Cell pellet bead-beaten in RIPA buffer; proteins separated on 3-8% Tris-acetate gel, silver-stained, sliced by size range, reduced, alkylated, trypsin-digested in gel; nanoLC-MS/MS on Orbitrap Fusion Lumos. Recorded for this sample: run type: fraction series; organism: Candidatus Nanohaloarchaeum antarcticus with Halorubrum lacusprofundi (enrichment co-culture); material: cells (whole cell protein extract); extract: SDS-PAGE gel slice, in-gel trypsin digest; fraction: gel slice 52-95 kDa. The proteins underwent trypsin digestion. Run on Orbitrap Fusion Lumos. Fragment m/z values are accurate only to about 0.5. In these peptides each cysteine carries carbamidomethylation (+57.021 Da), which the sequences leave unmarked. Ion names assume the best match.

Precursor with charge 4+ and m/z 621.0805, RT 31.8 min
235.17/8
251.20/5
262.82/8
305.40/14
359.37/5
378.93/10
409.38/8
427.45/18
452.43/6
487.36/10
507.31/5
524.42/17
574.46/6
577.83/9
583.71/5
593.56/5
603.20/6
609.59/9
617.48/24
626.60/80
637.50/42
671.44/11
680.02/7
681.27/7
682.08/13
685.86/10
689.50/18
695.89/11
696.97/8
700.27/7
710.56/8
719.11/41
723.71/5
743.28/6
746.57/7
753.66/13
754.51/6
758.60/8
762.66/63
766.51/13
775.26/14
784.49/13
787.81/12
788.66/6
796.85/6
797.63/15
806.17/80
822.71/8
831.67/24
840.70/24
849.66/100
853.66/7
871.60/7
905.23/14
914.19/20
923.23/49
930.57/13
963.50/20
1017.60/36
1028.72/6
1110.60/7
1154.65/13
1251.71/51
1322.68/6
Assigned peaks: b5++ 262.82 | y3+ 359.37 | b4-H2O+ 409.38 | b4+ or b8-H2O++ 427.45 | y4+ 487.36 | b5-NH3+ 507.31 | b5+ 524.42 | y10++ 577.83 | y11-H2O++ 617.48 | y11++ 626.60 | b6+ 637.50 | y6-H2O+ 671.44 | y19+++ 685.86 | y6+ 689.50 | y13++ 719.11 | y14-H2O++ 753.66 | y14++ 762.66 | b7-H2O+ 766.51 | b7+ 784.49 | y15++ 806.17 | b16-H2O++ 831.67 | b16++ or y16-H2O++ 840.70 | y16++ 849.66 | b8-H2O+ 853.66 | b8+ 871.60 | y17-H2O++ 914.19 | y17++ 923.23 | y8+ 930.57 | y9+ 1017.60 | y10+ 1154.65 | y11+ 1251.71
Candidate: GQKLPIFSSSGQPHSQLAMQIAR, probability 99%
Mods: none
Chemical formula: C108H177N33O32S
Precursor mass error: -1.2 ppm
Bond coverage: 14 of 22
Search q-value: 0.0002
Stretches of unproven order: G1-L4, G11-Q12, Q16-L17, A18-M19, I21-R23